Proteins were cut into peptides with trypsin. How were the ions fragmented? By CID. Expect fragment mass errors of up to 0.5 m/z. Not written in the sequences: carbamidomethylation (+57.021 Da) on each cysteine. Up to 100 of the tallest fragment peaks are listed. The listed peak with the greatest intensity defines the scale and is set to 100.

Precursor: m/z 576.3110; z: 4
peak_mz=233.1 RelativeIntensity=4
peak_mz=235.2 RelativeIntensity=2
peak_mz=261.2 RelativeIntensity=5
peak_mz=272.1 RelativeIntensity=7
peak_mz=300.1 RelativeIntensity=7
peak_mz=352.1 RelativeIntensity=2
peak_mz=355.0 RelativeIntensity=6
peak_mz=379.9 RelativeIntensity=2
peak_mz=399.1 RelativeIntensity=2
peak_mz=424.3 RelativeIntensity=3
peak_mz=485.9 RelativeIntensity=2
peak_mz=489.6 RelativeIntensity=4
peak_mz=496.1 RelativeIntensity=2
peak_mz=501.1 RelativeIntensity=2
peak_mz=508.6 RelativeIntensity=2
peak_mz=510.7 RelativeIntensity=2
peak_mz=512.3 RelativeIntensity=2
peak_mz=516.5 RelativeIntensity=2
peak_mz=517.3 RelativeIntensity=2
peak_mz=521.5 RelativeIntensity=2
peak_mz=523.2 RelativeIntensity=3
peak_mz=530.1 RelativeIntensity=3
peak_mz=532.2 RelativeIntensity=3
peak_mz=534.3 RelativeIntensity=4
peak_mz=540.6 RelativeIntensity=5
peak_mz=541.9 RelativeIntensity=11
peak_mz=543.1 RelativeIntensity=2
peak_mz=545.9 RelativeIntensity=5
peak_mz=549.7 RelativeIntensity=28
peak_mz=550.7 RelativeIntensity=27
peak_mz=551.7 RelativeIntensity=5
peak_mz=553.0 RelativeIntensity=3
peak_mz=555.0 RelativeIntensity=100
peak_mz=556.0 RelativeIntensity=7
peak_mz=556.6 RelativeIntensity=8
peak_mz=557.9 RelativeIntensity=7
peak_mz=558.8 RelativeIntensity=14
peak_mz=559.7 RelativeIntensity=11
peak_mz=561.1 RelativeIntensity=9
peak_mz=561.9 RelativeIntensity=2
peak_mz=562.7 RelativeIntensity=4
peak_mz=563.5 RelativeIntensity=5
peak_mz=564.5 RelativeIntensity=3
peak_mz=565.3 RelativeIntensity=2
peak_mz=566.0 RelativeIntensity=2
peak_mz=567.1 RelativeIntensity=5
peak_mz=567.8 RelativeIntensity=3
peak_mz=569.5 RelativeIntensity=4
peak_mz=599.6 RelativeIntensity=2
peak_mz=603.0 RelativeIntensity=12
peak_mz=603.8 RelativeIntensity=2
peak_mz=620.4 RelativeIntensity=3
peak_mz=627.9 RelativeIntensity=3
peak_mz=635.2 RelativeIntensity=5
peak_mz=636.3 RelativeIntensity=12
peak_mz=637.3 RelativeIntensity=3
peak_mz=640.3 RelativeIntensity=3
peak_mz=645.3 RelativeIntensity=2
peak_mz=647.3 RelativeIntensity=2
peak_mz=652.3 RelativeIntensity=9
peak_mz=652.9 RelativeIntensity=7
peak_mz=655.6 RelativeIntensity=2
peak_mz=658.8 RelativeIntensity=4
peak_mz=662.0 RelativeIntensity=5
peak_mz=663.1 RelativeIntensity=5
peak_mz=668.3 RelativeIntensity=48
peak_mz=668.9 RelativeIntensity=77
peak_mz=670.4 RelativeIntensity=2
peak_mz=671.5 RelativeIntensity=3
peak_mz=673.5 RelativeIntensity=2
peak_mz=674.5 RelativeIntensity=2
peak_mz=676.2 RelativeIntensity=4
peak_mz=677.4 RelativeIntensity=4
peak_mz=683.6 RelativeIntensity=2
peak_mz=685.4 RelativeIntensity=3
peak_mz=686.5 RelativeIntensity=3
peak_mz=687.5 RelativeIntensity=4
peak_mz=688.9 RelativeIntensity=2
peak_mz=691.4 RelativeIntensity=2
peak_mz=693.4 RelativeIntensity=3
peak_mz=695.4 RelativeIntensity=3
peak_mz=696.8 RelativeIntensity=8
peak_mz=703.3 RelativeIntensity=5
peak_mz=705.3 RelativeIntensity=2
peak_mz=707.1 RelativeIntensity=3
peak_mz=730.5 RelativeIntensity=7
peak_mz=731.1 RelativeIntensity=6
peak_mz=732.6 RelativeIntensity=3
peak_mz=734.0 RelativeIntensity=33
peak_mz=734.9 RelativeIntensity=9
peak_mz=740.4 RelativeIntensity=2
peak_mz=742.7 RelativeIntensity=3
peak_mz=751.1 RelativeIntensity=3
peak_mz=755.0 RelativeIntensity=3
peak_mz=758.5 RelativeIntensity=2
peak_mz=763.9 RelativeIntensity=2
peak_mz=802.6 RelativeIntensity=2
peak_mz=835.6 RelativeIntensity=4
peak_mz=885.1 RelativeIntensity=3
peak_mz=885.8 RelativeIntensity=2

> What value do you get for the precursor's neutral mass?
2301.215 Da [(m/z − 1.00728) × 4].

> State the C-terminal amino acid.
Residue: lysine (K).

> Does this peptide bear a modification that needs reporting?
None to report.

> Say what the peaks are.
- y6, 703.3
- y17^3+, 668.3
- b2 +IW, 300.1
- b4 +PH, 534.3
- b10^2+ or y16^3+, 636.3

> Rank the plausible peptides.
IWPHVYSFLQTKVPETTQK
Conf.: high, 95%
Lower-ranked matches: none in contention

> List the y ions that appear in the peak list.
y6 and y17.